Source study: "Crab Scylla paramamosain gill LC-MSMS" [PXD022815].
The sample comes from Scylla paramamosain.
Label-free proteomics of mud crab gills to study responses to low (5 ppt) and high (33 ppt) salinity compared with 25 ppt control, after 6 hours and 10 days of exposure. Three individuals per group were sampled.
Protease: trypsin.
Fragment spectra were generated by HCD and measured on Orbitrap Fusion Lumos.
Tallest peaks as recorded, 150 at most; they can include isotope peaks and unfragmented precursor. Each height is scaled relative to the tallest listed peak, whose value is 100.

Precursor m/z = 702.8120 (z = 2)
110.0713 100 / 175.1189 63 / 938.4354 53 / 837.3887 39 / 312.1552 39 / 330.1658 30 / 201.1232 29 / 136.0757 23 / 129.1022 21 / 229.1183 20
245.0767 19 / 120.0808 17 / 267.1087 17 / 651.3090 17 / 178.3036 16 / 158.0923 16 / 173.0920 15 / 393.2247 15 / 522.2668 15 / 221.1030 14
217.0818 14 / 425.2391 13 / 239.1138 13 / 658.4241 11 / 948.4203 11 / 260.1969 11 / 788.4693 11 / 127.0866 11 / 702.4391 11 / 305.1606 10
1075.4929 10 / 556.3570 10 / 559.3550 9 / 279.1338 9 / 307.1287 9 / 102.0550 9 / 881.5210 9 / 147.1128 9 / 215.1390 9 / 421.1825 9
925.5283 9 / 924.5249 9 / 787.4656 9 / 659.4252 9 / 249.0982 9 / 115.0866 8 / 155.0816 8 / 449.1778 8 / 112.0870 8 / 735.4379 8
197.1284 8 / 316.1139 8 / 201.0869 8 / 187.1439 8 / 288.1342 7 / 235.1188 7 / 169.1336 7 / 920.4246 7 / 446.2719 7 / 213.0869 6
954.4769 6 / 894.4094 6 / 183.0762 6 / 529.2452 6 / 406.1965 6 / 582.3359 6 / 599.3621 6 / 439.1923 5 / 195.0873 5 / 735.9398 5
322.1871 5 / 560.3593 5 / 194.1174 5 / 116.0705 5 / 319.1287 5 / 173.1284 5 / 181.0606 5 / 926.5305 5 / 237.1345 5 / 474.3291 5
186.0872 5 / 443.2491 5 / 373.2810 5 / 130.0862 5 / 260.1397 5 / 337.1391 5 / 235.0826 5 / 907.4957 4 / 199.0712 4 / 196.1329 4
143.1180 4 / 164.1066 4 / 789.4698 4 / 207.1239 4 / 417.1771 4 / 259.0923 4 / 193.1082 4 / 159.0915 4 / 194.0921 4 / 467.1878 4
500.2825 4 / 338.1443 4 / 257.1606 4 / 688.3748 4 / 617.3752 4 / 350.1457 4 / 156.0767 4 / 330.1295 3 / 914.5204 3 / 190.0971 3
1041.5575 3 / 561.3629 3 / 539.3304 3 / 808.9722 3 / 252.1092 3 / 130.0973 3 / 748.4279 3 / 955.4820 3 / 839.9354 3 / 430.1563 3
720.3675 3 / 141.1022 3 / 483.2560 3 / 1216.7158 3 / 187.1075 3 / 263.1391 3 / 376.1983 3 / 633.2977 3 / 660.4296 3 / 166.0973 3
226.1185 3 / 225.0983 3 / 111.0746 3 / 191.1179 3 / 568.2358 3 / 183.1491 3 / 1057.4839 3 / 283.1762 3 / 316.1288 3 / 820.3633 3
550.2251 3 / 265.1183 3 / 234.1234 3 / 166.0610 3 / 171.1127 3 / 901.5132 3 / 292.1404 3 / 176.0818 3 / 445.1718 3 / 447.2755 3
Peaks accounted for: 175.1189 [y1] | 322.1871 [y2] | 393.2247 [y3] | 522.2668 [y4] | 651.3090 [y5] | 837.3887 [y6] | 938.4354 [y7] | 1075.4929 [y8] | 201.0869 [b2] | 330.1295 [b3] | 467.1878 [b4] | 568.2358 [b5] | 158.0923 [y1-NH3] | 305.1606 [y2-NH3] | 376.1983 [y3-NH3] | 633.2977 [y5-H2O] | 820.3633 [y6-NH3] | 920.4246 [y7-H2O] | 1057.4839 [y8-H2O] | 529.2452 [y8-H2O++] | 183.0762 [b2-H2O] | 449.1778 [b4-H2O] | 550.2251 [b5-H2O] | 102.0550 [a1] | 173.0920 [a2] | 439.1923 [a4] | 338.1443 [AEH internal] | 417.1771 [TWE internal] | 445.1718 [WEE internal] | 110.0713 [Imm-H] | 112.0870 [Imm-R-NH3] | 120.0808 [Imm-F] | 159.0915 [Imm-W] | 111.0746 [Imm-H M+1]
Assignment: EAEHTWEEAFR 0.99
PTMs: none
Chemical formula: C62H85N17O21
Calculated mass: 1403.6106 Da
Mass error: -0.8 ppm
Matched intensity: 37%
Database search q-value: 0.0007
From protein: Uncharacterized protein (O3P69_009997, A0AAW0SNL7)
Protein's organism: Scylla paramamosain